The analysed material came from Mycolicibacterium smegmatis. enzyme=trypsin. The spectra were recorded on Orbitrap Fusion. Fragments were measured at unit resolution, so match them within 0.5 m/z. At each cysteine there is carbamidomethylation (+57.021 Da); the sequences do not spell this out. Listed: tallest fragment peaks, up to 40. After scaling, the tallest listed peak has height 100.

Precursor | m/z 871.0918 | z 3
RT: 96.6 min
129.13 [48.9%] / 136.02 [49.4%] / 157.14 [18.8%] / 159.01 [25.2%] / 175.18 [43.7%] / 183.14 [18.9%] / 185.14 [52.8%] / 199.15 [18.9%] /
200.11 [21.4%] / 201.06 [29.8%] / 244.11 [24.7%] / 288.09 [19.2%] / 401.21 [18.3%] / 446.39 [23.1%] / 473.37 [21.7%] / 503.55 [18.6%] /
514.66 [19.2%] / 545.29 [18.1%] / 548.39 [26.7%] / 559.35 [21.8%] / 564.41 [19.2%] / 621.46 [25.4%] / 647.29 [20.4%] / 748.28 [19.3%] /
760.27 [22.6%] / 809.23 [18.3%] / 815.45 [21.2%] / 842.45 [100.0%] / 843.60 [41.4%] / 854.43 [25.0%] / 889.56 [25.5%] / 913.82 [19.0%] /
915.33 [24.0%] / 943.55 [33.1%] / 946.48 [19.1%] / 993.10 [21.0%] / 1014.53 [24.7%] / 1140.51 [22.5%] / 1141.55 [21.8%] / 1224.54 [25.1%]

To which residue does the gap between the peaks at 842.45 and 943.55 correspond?
A residue mass of 101.05, that of threonine (T), matches the observed gap of 101.10.

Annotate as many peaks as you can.
136.02 Imm-Y, 157.14 y1-H2O, 159.01 Imm-W, 175.18 y1, 446.39 y4, 559.35 y5, 647.29 b5, 842.45 y7, 843.60 y7 M+1, 889.56 b7, 943.55 y8, 946.48 b8, 1014.53 y9

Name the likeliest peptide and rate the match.
IRDDFIEGYNLNM(ox)ATPWIAAER
Estimated probability: 0.99

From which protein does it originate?
Propionyl-CoA carboxylase beta chain (MSMEG_6391, A0R616), residues 455 to 476.

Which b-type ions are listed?
b5, b7 and b8.